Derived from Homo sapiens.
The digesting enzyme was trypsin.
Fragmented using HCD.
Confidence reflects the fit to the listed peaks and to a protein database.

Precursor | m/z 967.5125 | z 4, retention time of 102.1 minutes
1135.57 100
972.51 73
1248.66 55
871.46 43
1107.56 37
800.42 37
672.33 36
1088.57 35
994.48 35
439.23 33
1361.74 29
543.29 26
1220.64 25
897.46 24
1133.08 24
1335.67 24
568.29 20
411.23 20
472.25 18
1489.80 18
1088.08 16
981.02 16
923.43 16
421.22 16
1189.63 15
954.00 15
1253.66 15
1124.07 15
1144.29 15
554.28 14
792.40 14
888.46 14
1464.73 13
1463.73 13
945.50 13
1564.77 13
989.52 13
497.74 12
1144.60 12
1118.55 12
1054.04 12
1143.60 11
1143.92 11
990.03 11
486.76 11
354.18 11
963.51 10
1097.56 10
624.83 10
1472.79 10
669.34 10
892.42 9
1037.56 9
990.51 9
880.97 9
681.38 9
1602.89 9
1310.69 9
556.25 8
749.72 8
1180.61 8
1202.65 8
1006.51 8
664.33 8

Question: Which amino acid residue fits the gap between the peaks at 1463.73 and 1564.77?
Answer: Subtraction gives 101.04, which matches the residue mass of threonine (T) (101.05).

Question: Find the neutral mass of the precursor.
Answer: By the relation M = (m/z − 1.00728) × 4, M is 3866.021 Da.

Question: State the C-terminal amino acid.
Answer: Lysine [K].

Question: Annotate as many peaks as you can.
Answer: 472.25 -> y5 | 543.29 -> y6 +A | 672.33 -> y7 +E | 800.42 -> y8 +K | 871.46 -> y9 +A | 972.51 -> y10 +T | 486.76 -> y10(2+) | 1135.57 -> y11 +Y | 568.29 -> y11(2+) | 1248.66 -> y12 +L | 624.83 -> y12(2+) | 1361.74 -> y13 +L | 681.38 -> y13(2+) | 1489.80 -> y14 +Q | 1602.89 -> y15 +L | 880.97 -> y17(2+) +SA | 945.50 -> y18(2+) +E | 981.02 -> y19(2+) +A | 1037.56 -> y20(2+) +L | 1088.08 -> y21(2+) +T | 1202.65 -> y23(2+) +TK | 1472.79 -> y28(2+) | 1143.60 -> y32(3+) | 439.23 -> b4 | 664.33 -> b6 +PQ | 792.40 -> b7 +Q | 923.43 -> b8 +M | 994.48 -> b9 +A | 497.74 -> b9(2+) | 1107.56 -> b10 +L | 554.28 -> b10(2+) | 1220.64 -> b11 +L | 1335.67 -> b12 +D | 1463.73 -> b13 +Q | 1564.77 -> b14 +T | 897.46 -> b16(2+) +KT | 954.00 -> b17(2+) +L | 989.52 -> b18(2+) +A | 1054.04 -> b19(2+) +E | 1097.56 -> b20(2+) +S | 1133.08 -> b21(2+) +A | 1189.63 -> b22(2+) +L | 1253.66 -> b23(2+) +Q | 1118.55 -> y11-17 | 421.22 -> b4-18 | 888.46 -> b16-18(2+) | 1124.07 -> b21-18(2+) | 1180.61 -> b22-18(2+) | 411.23 -> a4 | 354.18 -> internal PQQ | 556.25 -> internal PQQMA | 669.34 -> internal PQQMAL | 1088.57 -> y21(2+) 13C | 1464.73 -> b13 13C

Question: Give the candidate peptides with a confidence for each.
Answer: TLSHPQQMALLDQTKTLAESALQLLYTAKEAGGNPK
How sure: secure

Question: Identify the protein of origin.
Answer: Talin-1 (TLN1, Q9Y490), residues 1752 to 1787.

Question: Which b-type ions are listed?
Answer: b4, b6, b7, b8, b9, b10, b11, b12, b13, b14, b16, b17, b18, b19, b20, b21, b22 and b23.